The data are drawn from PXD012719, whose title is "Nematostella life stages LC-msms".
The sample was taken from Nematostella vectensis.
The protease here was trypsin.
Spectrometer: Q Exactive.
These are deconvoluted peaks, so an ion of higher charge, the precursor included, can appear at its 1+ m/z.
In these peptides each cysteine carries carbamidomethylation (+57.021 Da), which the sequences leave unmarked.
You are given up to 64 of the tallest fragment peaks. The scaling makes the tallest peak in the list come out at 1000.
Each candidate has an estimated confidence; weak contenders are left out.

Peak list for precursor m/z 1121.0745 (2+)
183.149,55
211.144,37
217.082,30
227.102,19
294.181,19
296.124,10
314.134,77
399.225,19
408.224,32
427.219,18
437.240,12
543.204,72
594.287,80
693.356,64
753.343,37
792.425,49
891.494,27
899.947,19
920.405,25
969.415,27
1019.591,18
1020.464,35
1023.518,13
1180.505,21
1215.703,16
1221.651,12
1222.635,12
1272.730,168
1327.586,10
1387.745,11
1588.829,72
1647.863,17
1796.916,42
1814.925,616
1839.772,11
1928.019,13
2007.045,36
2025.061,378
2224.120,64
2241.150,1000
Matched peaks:
183.149: int. PL-CO
211.144: int. PL
217.082: b2
227.102: int. EP
294.181: y2
296.124: b3-H2O
314.134: b3
399.225: a4
408.224: y3
427.219: b4
437.240: int. EPLP
543.204: int. PESND
594.287: y5
693.356: y6
792.425: y7
891.494: y8
969.415: b9
1019.591: y9
1215.703: y11
1272.730: y12
1387.745: y13
1588.829: y15
1647.863: b16
1796.916: y17-H2O
1814.925: y17
1928.019: y18
2007.045: y19-H2O
2025.061: y19
2241.150: p
Proposed peptides:
1) SEPLPESNDGPVKVVVGENFK | 99%
Explained intensity: 92%
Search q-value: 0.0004
Protein's organism: Nematostella vectensis
Observed mass: 2240.134 Da